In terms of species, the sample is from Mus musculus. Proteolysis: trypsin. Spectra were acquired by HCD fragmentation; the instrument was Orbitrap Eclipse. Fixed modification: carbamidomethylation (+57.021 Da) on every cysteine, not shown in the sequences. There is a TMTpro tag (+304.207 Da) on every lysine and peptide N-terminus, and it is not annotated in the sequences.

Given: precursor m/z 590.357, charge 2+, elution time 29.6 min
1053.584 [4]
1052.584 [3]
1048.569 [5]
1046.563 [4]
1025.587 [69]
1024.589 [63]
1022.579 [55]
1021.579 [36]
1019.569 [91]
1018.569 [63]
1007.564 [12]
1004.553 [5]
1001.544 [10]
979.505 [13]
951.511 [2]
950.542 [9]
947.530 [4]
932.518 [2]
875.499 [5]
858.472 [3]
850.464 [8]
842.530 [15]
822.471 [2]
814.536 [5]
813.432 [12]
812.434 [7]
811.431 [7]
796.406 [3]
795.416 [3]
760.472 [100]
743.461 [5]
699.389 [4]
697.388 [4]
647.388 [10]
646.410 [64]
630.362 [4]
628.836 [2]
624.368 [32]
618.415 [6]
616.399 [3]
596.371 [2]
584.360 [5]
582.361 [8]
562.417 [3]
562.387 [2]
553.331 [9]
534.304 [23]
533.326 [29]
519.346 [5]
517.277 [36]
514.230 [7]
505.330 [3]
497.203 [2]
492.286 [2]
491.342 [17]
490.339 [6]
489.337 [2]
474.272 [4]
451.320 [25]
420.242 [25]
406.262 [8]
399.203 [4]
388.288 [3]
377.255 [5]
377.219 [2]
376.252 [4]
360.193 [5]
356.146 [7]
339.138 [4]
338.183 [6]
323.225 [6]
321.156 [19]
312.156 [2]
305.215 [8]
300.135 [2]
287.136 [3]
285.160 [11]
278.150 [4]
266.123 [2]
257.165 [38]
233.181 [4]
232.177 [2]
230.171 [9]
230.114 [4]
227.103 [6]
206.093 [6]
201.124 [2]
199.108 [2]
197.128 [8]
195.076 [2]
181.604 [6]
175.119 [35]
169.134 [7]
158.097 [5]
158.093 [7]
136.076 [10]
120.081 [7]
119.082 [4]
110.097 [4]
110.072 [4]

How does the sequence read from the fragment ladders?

The neutral mass calculated from the precursor m/z 590.357 and charge 2+ is 1178.699 Da.

The y-ion series, read from the C-terminus, with a start of 19.018 (water plus a proton):
y1 175.119: +156.101 = R
y2 338.183: +163.064 = Y
y4 534.304: +196.121 = a gap (could be P + V, in either order)
y5 647.388: +113.084 = L/I
y6 760.472: +113.084 = L/I
How far from the last y ion to MH+? 419.23 = D with the terminal +304.21

b series, read from the N-terminus, beginning at a proton (1.007):
b1 420.242: +419.235 = D with the terminal +304.21
b2 533.326: +113.084 = L/I
b3 646.410: +113.084 = L/I
b4 743.461: +97.051 = P
b5 842.530: +99.069 = V
From: last b ion; to: whole peptide (MH+ - H2O); difference: 319.17 = a gap (could be R + Y, in either order)

Matched to DLLPVYR, 1178.698 Da calc. The masses do not tell L from I, so that choice is not read from the ladders.

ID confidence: 0.99
Peak labels: imm. Y = 136.076, y1-17 = 158.093, y1 = 175.119, intact tag = 305.215, y2-17 = 321.156, y2 = 338.183, int(PVY) = 360.193, b1 = 420.242, a2 = 505.330, y4-17 = 517.277, b2 = 533.326, y4 = 534.304, a3 = 618.415, y5-17 = 630.362, b3 = 646.410, y5 = 647.388, b4 = 743.461, y6 = 760.472, a5 = 814.536, b5 = 842.530